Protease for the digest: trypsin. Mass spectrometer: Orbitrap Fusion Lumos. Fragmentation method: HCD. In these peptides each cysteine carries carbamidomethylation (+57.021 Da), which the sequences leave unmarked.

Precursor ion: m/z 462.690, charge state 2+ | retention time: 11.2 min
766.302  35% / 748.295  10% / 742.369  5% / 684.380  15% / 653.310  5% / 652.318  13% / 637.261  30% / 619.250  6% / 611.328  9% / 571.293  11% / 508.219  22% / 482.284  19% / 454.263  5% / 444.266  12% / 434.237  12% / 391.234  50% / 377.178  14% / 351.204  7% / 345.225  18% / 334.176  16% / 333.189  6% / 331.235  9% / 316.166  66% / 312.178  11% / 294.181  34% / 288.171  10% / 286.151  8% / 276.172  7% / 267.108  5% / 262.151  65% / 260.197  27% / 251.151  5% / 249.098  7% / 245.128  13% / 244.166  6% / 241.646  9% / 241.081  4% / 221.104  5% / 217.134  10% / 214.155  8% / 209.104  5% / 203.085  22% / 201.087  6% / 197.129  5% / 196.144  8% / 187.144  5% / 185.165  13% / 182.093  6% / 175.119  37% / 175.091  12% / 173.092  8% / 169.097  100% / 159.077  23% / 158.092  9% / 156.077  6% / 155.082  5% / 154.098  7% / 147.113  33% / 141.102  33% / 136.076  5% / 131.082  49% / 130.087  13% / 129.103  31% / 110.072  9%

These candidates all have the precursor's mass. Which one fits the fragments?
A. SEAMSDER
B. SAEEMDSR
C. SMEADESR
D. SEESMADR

Option B. Ion types: b and y; matched: 2 for A, 7 for B, 2 for C and 1 for D.

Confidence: 99%
Fragment annotation: a2 (131.082), y1-NH3 (158.092), b2 (159.077), y1 (175.119), y2 (262.151), y3 (377.178), y4 (508.219), y5-H2O (619.250), y5 (637.261), y6-H2O (748.295), y6 (766.302)